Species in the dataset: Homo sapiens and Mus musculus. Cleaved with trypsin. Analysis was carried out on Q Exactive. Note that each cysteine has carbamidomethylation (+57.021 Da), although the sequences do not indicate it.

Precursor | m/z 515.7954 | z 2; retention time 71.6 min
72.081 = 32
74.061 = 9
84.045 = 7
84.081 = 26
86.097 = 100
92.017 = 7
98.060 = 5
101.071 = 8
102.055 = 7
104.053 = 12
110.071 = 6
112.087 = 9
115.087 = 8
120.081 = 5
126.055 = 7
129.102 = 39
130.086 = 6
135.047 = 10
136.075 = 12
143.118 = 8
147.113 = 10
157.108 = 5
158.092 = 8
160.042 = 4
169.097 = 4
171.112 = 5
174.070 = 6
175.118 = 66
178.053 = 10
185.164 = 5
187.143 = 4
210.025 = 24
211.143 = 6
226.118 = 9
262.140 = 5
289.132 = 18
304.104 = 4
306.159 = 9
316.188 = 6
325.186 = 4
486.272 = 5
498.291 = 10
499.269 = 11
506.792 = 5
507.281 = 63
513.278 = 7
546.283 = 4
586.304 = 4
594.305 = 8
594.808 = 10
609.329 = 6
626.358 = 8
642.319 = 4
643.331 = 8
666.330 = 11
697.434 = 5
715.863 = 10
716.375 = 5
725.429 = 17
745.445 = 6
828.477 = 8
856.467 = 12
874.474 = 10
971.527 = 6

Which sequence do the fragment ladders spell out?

Precursor: m/z 515.7954; charge: 2+; neutral mass: 1029.576 Da.

Take water plus a proton (19.018) as the start and read the y series from the C-terminus:
y1 175.118: +156.100 = R
y2 306.159: +131.041 = M
y ion 745.445: +439.286 = unidentified residues
y ion 874.474: +129.029 = E
Last y -> MH+ (whole peptide): 156.11 = R

b series, N-terminal residue first, counted from a proton (1.007):
b ion 513.278: +512.271 = unidentified residues
b ion 626.358: +113.080 = L/I
b ion 725.429: +99.071 = V
b ion 856.467: +131.038 = M
Step from the final b ion to the whole peptide (MH+ - H2O): 156.11 = R

Given the precursor mass, the b ion at 513.278 and the y ion at 745.445 break bonds that are 227.13 apart: possibly A + R, or L/I + N, or Q + V

Reading, N- to C-terminus: RE[227.13]LVMR (unresolved stretches are given as masses). Read L as L or I.

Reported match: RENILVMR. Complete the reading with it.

NI accounts for the 227.13 gap (calc. 227.127).
Its calculated mass is 1029.575 Da, and the precursor gives 1029.576.

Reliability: high, 99%
Fragment ions: {"imm(V)": 72.08, "imm(E-H2O)": 84.05, "imm(L/I)": 86.10, "imm(E)": 102.06, "imm(M)": 104.05, "imm(R-NH3)": 112.09, "y1-H2O": 157.11, "y1-NH3": 158.09, "y1": 175.12, "y2-NH3": 289.13, "y2": 306.16, "precursor-H2O++": 506.79, "precursor-NH3++": 507.28, "b4": 513.28, "b5-NH3": 609.33, "b5": 626.36, "a6": 697.43, "b6": 725.43, "y6": 745.45, "a7": 828.48, "b7": 856.47, "y7": 874.47}